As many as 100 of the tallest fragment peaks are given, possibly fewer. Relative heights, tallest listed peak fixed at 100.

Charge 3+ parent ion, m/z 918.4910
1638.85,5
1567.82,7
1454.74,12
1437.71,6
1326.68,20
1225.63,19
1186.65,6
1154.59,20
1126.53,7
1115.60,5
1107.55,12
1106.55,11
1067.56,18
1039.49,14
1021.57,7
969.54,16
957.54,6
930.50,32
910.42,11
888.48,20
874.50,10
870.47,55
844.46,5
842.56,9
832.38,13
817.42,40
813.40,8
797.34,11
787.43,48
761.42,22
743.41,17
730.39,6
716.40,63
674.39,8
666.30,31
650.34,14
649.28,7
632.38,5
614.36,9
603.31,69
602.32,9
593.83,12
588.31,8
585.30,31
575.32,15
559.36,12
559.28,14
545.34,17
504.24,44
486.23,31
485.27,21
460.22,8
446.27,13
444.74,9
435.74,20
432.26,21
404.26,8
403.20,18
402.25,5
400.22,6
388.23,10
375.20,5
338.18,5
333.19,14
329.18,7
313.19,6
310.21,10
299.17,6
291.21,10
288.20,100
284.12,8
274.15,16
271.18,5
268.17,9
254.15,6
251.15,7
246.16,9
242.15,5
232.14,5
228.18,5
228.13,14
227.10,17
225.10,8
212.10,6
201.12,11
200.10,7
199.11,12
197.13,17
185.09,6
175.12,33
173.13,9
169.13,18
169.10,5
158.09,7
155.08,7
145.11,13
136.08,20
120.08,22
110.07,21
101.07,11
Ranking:
- [iTRAQ4plex]-EETVLATVQALQTASHLSQQADLR - 99%
Modified residues: an iTRAQ 4-plex tag on the N-terminus; Chemical formula: C114[13C]3H197N34[15N]O41; Monoisotopic mass: 2752.4477 Da; Bond coverage: 20 of 23; Organism: Mus musculus; Neutral mass: 2752.451 Da; Order not shown by the fragments: V8-Q9, Q20-D22
Annotation: 101.07 (imm(Q)), 110.07 (imm(H)), 145.11 (tag ion), 158.09 (y1-17), 173.13 (internal TV-28), 175.12 (y1), 200.10 (internal QA), 201.12 (internal TV), 225.10 (internal SH), 228.13 (internal VQ), 242.15 (internal LQ), 246.16 (a1), 251.15 (internal HL), 271.18 (y2-17), 274.15 (b1), 288.20 (y2), 299.17 (internal VQA), 313.19 (internal QAL), 329.18 (internal TVQ), 338.18 (internal SHL), 375.20 (a2), 400.22 (internal ATVQ), 403.20 (b2), 486.23 (b3-18), 504.24 (b3), 575.32 (a4), 585.30 (b4-18), 602.32 (y5), 603.31 (b4), 716.40 (b5), 730.39 (y6), 787.43 (b6), 817.42 (y7), 870.47 (b7-18), 888.48 (b7), 930.50 (y8), 969.54 (b8-18), 1067.56 (y9), 1115.60 (b9), 1154.59 (y10), 1186.65 (b10), 1225.63 (y11), 1326.68 (y12), 1437.71 (y13-17), 1454.74 (y13), 1567.82 (y14), 1638.85 (y15)

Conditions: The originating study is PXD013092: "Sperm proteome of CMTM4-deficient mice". The sample was prepared from Mus musculus. Conditions of this sample: material: sperm; itraq mix: Cmtm4 knockout and wild type. Digestion protease: trypsin. Analysis was carried out on Q Exactive.